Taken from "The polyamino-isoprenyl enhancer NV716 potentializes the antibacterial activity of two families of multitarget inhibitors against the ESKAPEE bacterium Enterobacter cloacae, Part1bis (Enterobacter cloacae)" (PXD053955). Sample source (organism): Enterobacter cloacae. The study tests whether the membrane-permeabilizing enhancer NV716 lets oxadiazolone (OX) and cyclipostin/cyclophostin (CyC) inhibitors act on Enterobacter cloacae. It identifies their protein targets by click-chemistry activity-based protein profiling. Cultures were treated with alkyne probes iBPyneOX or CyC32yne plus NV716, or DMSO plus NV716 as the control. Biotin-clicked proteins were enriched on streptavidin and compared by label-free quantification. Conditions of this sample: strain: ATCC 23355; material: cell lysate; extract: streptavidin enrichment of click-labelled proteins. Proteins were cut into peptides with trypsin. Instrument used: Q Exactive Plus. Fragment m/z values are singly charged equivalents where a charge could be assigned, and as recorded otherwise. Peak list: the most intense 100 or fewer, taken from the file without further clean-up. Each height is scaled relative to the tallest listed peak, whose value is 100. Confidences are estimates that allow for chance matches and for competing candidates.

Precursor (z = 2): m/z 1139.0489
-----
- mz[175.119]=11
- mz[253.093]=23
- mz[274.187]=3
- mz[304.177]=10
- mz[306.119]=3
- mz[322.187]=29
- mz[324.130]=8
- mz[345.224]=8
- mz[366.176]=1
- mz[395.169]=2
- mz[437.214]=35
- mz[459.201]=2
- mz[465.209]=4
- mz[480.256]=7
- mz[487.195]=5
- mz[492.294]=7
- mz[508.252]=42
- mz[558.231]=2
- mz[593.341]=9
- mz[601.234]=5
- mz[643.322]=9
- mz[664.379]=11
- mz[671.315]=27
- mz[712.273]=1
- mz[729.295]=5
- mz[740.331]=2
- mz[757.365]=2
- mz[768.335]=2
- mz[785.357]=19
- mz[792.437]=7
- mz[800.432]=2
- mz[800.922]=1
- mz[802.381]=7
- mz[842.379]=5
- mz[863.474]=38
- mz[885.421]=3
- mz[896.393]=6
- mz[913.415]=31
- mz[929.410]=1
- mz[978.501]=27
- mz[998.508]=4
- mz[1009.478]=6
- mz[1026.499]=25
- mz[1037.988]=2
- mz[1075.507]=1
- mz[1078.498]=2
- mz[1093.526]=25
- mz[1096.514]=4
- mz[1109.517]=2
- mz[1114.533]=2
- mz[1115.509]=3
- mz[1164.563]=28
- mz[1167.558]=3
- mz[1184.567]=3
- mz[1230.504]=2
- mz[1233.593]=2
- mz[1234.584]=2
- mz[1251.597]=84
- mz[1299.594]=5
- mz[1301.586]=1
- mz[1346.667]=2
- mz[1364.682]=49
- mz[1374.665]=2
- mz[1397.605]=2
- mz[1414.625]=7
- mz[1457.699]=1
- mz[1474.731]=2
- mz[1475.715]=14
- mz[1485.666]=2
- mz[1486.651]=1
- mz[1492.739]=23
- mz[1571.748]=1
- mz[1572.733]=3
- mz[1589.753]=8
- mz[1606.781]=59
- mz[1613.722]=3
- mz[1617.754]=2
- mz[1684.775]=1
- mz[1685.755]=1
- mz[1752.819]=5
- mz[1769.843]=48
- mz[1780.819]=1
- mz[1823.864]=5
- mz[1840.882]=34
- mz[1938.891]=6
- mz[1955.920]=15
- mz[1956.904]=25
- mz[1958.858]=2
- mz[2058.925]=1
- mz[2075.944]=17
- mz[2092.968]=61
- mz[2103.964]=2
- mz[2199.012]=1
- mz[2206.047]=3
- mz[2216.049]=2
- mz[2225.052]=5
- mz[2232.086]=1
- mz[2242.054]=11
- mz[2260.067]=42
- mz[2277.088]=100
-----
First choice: AIHDAYNQLSADDAQATFAVR - 99%
Elemental formula: C98H149N29O34; Calculated monoisotopic mass: 2276.0822 Da; Precursor mass error: +0.5 ppm; Intensity explained: 86%; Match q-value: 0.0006; Organism: Enterobacter cloacae
Peak labels:
* 175.119 = y1
* 253.093 = int. HD
* 274.187 = y2
* 304.177 = b3-H2O
* 322.187 = b3
* 324.130 = int. HDA
* 345.224 = y3
* 366.176 = int. IHD
* 437.214 = b4
* 480.256 = a5
* 487.195 = int. HDAY
* 492.294 = y4
* 508.252 = b5
* 593.341 = y5
* 643.322 = a6
* 664.379 = y6
* 671.315 = b6
* 757.365 = a7
* 768.335 = b7-NH3
* 785.357 = b7
* 792.437 = y7
* 863.474 = y8
* 885.421 = y16++
* 896.393 = b8-NH3
* 913.415 = b8
* 978.501 = y9
* 998.508 = a9
* 1009.478 = b9-NH3
* 1026.499 = b9
* 1037.988 = y19-H2O++
* 1075.507 = y10-H2O
* 1093.526 = y10
* 1096.514 = b10-NH3
* 1164.563 = y11
* 1184.567 = b11
* 1233.593 = y12-H2O
* 1251.597 = y12
* 1299.594 = b12
* 1346.667 = y13-H2O
* 1364.682 = y13
* 1397.605 = b13-NH3
* 1414.625 = b13
* 1474.731 = y14-H2O
* 1475.715 = y14-NH3
* 1485.666 = b14
* 1492.739 = y14
* 1589.753 = y15-NH3
* 1606.781 = y15
* 1613.722 = b15
* 1752.819 = y16-NH3
* 1769.843 = y16
* 1823.864 = y17-NH3
* 1840.882 = y17
* 1938.891 = y18-NH3
* 1955.920 = y18
* 2075.944 = y19-NH3
* 2092.968 = y19
* 2206.047 = y20
* 2277.088 = p